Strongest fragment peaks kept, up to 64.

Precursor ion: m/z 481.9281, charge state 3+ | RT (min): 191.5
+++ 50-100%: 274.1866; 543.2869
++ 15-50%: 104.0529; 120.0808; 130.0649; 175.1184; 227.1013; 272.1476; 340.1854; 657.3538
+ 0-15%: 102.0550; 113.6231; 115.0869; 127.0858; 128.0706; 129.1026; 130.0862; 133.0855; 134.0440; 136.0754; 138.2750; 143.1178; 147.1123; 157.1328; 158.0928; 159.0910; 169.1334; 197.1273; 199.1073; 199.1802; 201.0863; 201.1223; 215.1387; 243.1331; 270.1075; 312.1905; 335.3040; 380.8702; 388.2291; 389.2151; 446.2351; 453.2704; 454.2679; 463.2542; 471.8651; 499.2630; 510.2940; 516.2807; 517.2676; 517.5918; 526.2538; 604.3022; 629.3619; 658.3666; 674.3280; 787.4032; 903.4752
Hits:
  LGFPEIIMPGDVR, 99%
Formula: C66H106N16O18S
Monoisotopic mass: 1442.7592 Da
Precursor mass error: +2.3 ppm
Share of listed intensity explained: 74%
Species: Homo sapiens
Measured neutral mass: 1442.762 Da
Annotation: 102.0550 is imm E, 104.0529 is imm M, 120.0808 is imm F, 143.1178 is a2, 158.0928 is y1-NH3, 175.1184 is y1, 199.1073 is internal-PE-CO, 215.1387 is internal-EI-CO, 227.1013 is internal-PE, 243.1331 is internal-EI, 270.1075 is internal-PGD, 272.1476 is y5++, 274.1866 is y2, 340.1854 is internal-PEI, 389.2151 is y3, 446.2351 is y4, 453.2704 is internal-PEII, 543.2869 is y5, 629.3619 is a6, 657.3538 is b6, 674.3280 is y6, 787.4032 is y7

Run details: Source organism: Homo sapiens. Conditions of this sample: material: colorectal tissue, microdissected cells (FFPE); clinical group: adenoma. Cleaved with trypsin. MS/MS fragmentation: HCD.